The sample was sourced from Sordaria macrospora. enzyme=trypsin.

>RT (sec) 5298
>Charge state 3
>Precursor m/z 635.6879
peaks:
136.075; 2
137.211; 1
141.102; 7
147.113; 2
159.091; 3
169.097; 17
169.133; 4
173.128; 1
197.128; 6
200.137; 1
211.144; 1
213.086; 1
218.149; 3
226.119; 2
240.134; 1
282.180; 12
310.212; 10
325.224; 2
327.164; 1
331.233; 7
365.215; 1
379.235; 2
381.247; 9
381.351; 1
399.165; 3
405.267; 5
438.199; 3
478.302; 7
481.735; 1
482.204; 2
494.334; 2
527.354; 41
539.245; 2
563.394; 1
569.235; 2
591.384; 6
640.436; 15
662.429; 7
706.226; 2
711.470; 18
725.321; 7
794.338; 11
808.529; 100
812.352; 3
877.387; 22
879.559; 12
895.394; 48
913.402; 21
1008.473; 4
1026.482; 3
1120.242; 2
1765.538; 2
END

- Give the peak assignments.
  y1 +K	147.11
y2 +A	218.15
y3 +L	331.23
y5 +PV	527.35
y6 +L	640.44
y7 +A	711.47
y8 +P	808.53
y9 +A	879.56
b3 +TPQ	327.16
b5 +PD	539.25
b6 +W	725.32
b7 +S	812.35
b8 +T	913.40
b9 +I	1026.48
y2-H2O	200.14
b7-H2O	794.34
b8-H2O	895.39
b9-H2O	1008.47
int. AP-CO	141.10
int. AP	169.10
int. PV-CO	169.13
int. PV	197.13
int. LP	211.14
int. PD	213.09
int. PQ	226.12
int. APA	240.13
int. IAP	282.18
int. LPV	310.21
int. PALP	379.24
int. ALPV	381.25
int. PDW	399.17
int. PQPD	438.20
int. PALPV	478.30
int. PALPVL	591.38
imm. W	159.09

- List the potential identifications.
  TPQPDWSTIAPALPVLAK
Confidence in the match: high, 99%

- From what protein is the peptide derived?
  Importin subunit alpha (SMACR_03949, A0A8S9A354), residues 241 to 258.